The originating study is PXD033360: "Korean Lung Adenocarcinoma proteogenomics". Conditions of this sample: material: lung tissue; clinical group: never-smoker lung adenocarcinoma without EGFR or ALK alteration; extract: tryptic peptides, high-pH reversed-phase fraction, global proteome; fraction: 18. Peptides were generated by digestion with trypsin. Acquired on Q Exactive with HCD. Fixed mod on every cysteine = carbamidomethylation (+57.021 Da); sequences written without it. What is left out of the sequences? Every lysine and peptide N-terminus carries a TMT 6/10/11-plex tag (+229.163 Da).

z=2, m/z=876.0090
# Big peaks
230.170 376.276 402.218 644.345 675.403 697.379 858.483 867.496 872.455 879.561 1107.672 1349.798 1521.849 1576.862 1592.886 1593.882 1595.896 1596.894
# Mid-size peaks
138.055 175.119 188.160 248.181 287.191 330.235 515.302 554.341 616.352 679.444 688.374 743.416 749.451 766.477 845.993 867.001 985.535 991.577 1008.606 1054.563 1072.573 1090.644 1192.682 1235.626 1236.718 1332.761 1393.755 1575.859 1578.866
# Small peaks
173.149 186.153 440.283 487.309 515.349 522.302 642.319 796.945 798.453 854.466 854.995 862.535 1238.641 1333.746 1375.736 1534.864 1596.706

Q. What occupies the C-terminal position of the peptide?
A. Lysine, K.

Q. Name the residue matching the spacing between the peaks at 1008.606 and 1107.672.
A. Subtraction gives 99.066, which matches the residue mass of valine (V) (99.068).

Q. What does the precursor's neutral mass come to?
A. Neutral mass = 2 × (m/z − 1.00728) = 1750.003 Da.

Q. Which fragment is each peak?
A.
- tag ion, 230.170
- b1, 287.191
- y1, 376.276
- b2, 402.218
- y5++, 440.283
- a3, 487.309
- b3, 515.302
- y2-NH3, 515.349
- y7++, 554.341
- a4, 616.352
- b4, 644.345
- y9++, 675.403
- y3, 679.444
- b10++, 688.374
- b5, 743.416
- y4-NH3, 749.451
- y4, 766.477
- y5-NH3, 862.535
- parent-H2O++, 867.001
- parent-NH3++, 867.496
- b6, 872.455
- y5, 879.561
- b7, 985.535
- y6-NH3, 991.577
- y6, 1008.606
- b8-H2O, 1054.563
- b8, 1072.573
- y7-NH3, 1090.644
- y7, 1107.672
- y8, 1236.718
- y9-NH3, 1332.761
- y9, 1349.798
- b10, 1375.736

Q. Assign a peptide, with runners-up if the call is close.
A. GDLEVELSFRK
Estimated confidence: almost certain, 99%